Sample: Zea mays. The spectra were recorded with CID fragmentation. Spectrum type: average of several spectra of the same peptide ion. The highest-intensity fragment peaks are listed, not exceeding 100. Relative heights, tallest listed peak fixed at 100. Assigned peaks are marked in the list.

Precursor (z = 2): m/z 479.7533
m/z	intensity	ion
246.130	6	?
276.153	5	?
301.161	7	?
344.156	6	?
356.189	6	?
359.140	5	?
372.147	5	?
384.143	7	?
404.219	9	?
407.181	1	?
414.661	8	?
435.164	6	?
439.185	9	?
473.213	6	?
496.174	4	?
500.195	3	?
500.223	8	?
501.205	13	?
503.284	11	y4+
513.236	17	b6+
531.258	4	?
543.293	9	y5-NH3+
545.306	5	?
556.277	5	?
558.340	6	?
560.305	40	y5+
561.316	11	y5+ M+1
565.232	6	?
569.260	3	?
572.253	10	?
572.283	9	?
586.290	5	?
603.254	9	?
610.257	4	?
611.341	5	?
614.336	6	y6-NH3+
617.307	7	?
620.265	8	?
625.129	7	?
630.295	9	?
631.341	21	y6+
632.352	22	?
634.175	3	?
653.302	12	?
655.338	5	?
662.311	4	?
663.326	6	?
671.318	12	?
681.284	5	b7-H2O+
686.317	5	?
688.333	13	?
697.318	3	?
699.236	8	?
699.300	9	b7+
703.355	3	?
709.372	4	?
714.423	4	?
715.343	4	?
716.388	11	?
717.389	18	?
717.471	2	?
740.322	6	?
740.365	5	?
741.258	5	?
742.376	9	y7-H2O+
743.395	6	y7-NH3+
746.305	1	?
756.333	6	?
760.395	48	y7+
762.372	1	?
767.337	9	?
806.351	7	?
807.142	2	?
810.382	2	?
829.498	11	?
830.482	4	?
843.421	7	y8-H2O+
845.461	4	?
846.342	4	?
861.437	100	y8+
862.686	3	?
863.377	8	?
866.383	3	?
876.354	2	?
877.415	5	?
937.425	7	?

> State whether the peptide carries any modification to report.
Nope.

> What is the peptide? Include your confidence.
PTEAGGWLK [very high]

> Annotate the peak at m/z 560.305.
The annotation at m/z 560.305 is y5+, which stands for the last 5 residues (GGWLK), charge 1+.

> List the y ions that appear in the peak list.
y4, y5, y6, y7 and y8.

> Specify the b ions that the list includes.
b6 and b7.

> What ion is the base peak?
The annotation at m/z 861.437 is y8+, which stands for the last 8 residues (TEAGGWLK), charge 1+.